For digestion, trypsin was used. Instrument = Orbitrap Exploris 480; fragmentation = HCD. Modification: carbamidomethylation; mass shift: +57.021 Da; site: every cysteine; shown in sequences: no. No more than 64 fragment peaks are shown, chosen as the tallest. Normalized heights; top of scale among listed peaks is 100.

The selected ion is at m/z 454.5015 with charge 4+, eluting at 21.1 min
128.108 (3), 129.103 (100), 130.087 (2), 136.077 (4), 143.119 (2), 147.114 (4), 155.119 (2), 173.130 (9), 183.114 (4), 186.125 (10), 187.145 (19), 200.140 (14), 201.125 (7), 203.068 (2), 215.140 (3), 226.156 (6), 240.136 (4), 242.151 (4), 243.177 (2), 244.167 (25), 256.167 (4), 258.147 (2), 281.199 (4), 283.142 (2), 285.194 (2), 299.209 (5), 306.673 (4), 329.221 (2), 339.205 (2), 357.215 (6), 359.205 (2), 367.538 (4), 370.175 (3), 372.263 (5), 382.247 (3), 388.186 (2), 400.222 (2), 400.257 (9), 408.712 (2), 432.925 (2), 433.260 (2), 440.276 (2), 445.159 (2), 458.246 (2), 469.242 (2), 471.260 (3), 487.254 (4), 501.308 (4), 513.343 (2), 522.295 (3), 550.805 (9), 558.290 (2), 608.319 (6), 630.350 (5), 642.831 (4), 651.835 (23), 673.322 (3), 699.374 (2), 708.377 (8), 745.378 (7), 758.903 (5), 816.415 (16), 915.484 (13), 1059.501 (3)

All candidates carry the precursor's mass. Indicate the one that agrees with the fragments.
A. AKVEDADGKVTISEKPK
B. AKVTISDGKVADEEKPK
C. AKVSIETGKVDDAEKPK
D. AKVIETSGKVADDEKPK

B, namely AKVTISDGKVADEEKPK. b and y ions matched to peaks: 7 for A, 21 for B, 7 for C and 7 for D.

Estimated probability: 99%
Marked peaks: y1-H2O 129.103 | y1-NH3 130.087 | y1 147.114 | internal VT-CO 173.130 | b2-NH3 183.114 | internal GK 186.125 | internal TI-CO 187.145 | b2 200.140 | internal VT 201.125 | internal SD 203.068 | internal TI 215.140 | y2-H2O 226.156 | internal EK-H2O 240.136 | y4-H2O^2 242.151 | y2 244.167 | internal EK 258.147 | b3-H2O 281.199 | internal GKV 285.194 | b3 299.209 | y5-H2O^2 306.673 | internal KVT 329.221 | y10^3 367.538 | y3 372.263 | b4-H2O 382.247 | internal SDGK 388.186 | internal DGKV 400.222 | b4 400.257 | y7^2 408.712 | internal ADEE 445.159 | y8^2 458.246 | y4 501.308 | b5 513.343 | y9^2 522.295 | y10^2 550.805 | y11^2 608.319 | y5 630.350 | y12-H2O^2 642.831 | y12^2 651.835 | y13-H2O^2 699.374 | y13^2 708.377 | y6 745.378 | y14^2 758.903 | y7 816.415 | y8 915.484